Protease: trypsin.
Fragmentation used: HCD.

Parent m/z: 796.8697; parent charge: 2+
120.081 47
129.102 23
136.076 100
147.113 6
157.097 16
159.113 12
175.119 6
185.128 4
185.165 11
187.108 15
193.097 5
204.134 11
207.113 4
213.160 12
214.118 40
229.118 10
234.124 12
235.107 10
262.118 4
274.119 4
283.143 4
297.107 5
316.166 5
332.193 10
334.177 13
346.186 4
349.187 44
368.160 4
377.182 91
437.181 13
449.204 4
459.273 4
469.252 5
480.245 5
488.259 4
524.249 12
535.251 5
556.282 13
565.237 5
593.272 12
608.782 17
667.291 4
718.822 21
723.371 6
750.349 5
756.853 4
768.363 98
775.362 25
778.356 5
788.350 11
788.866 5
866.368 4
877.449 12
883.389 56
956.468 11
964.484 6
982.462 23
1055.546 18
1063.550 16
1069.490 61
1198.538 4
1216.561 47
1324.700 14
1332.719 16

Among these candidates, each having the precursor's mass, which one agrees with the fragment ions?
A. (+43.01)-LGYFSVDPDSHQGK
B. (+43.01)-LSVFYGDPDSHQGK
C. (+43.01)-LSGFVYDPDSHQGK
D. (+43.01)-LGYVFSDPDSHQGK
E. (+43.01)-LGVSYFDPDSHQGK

A, that is, (+43.01)-LGYFSVDPDSHQGK.

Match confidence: secure
Peak labels: 120.081 (imm F); 129.102 (a1); 136.076 (imm Y); 147.113 (y1); 157.097 (b1); 187.108 (y2-NH3); 204.134 (y2); 207.113 (FS-CO internal); 214.118 (b2); 235.107 (FS internal); 316.166 (FSV-H2O internal); 332.193 (y3); 334.177 (FSV internal); 349.187 (a3); 368.160 (GYF internal); 377.182 (b3); 437.181 (PDSH internal); 449.204 (FSVD internal); 469.252 (y4); 524.249 (b4); 535.251 (y10(2+)); 556.282 (y5); 565.237 (PDSHQ internal); 593.272 (b5-H2O); 608.782 (y11(2+)); 718.822 (y13(2+)); 750.349 (y7-H2O); 768.363 (y7); 788.350 (precursor-NH3(2+)); 866.368 (y8-NH3); 883.389 (y8); 982.462 (y9); 1069.490 (y10); 1198.538 (y11-H2O); 1216.561 (y11)